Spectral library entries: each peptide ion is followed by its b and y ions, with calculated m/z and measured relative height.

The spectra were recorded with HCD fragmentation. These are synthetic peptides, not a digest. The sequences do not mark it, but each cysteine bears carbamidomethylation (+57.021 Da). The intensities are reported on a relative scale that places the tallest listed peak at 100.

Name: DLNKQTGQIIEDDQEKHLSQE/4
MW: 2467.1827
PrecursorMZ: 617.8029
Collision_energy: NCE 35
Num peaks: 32
148.0604 100 y1
229.1183 81 b2
276.1190 36 y2
300.1610 5 b5^2
343.1612 17 b3
350.6848 6 b6^2
363.1510 40 y3
371.1981 26 y6^2
379.1956 16 b7^2
443.2249 9 b8^2
471.2562 17 b4
476.2351 10 y4
499.7487 9 y8^2
557.2622 17 y9^2
590.2831 5 y15^3
599.3148 27 b5
613.2940 34 y5
614.7756 27 y10^2
679.2969 51 y11^2
700.3624 16 b6
709.3502 5 y18^3
735.8390 66 y12^2
741.3890 30 y6
747.3645 16 y19^3
757.3839 22 b7
792.3810 23 y13^2
870.4316 14 y7
885.4424 29 b8
935.4449 5 y16^2
998.5266 9 b9
1113.5171 6 y9
1228.5441 10 y10

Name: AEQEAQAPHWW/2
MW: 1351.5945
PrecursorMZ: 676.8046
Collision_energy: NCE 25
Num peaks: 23
201.0870 42 b2
205.0972 8 y1
329.1456 53 b3
391.1765 15 y2
412.6956 2 y6^2
448.2141 2 y7^2
458.1881 31 b4
528.2354 28 y3
529.2253 29 b5
574.7596 3 b10^2
576.7647 43 y9^2
625.2881 100 y4
641.2860 3 y10^2
657.2839 19 b6
696.3253 82 y5
728.3210 22 b7
824.3839 47 y6
825.3737 12 b8
895.4210 76 y7
962.4326 4 b9
1024.4635 67 y8
1148.5120 4 b10
1152.5221 24 y9

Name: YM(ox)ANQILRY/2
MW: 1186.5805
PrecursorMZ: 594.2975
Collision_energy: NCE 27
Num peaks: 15
182.0812 3 y1
311.1060 33 b2
338.1823 18 y2
382.1431 8 b3
451.2664 17 y3
496.1860 4 b4
503.7606 8 b8^2
512.7659 8 y8^2
564.3504 14 y4
624.2446 4 b5
692.4090 13 y5
737.3287 2 b6
806.4519 25 y6
877.4890 100 y7
1024.5244 8 y8

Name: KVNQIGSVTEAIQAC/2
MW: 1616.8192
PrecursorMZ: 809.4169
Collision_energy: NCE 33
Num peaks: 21
179.0485 100 y1
228.1707 1 b2
250.0856 57 y2
342.2136 3 b3
378.1442 14 y3
413.7427 1 b8^2
464.2665 6 b9^2
470.2722 5 b4
491.2282 2 y4
528.7878 6 b10^2
564.3064 7 b11^2
583.3562 14 b5
640.3777 3 b6
720.3963 2 b14^2
727.4097 6 b7
826.4781 16 b8
927.5258 7 b9
1056.5684 12 b10
1127.6055 31 b11
1240.6896 13 b12
1368.7482 3 b13

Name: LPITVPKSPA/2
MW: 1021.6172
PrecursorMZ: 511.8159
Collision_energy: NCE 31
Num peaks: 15
187.1077 69 y2
211.1441 61 b2
274.1397 25 y3
324.2282 6 b3
402.2347 4 y4
425.2758 9 b4
455.2738 54 y9^2
499.2875 100 y5
524.3442 9 b5
598.3559 17 y6
699.4036 43 y7
749.4920 3 b7
812.4876 20 y8
836.5240 7 b8
909.5404 8 y9

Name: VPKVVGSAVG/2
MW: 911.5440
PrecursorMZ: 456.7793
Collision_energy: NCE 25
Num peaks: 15
175.1077 18 y2
197.1284 2 b2
246.1448 1 y3
325.2234 2 b3
369.7291 24 b8^2
390.1983 1 y5
407.2451 14 y9^2
419.2633 12 b9^2
424.2918 4 b4
523.3602 5 b5
580.3817 1 b6
667.4138 5 b7
716.4301 5 y8
738.4509 100 b8
813.4828 11 y9

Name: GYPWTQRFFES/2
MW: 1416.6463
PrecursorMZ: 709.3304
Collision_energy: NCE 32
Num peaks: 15
106.0499 5 y1
221.0921 6 b2
235.0925 4 y2
318.1448 4 b3
382.1609 2 y3
550.7616 2 y8^2
599.2880 67 y9^2
685.3304 10 y5
813.3890 21 y6
889.4315 4 b7
914.4366 100 y7
1036.4999 3 b8
1100.5160 56 y8
1183.5684 4 b9
1197.5687 47 y9

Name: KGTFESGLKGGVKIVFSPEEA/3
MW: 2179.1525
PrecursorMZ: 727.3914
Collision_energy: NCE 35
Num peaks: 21
186.1237 35 b2
219.0975 38 y2
287.1714 12 b3
434.2398 27 b4
445.1929 100 y4
531.7825 8 b11^2
532.2249 8 y5
563.2824 38 b5
581.3168 27 b12^2
645.3643 65 b13^2
650.3144 15 b6
701.9062 50 b14^2
707.3359 19 b7
751.4405 54 b15^2
820.4199 62 b8
824.9747 38 b16^2
868.4907 77 b17^2
948.5149 27 b9
981.5384 27 b19^2
1005.5364 12 b10
1161.6262 23 b12

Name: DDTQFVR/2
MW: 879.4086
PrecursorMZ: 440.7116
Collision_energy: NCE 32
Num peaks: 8
175.1190 52 y1
231.0612 39 b2
274.1874 29 y2
332.1089 5 b3
421.2558 100 y3
549.3143 71 y4
650.3621 76 y5
765.3890 4 y6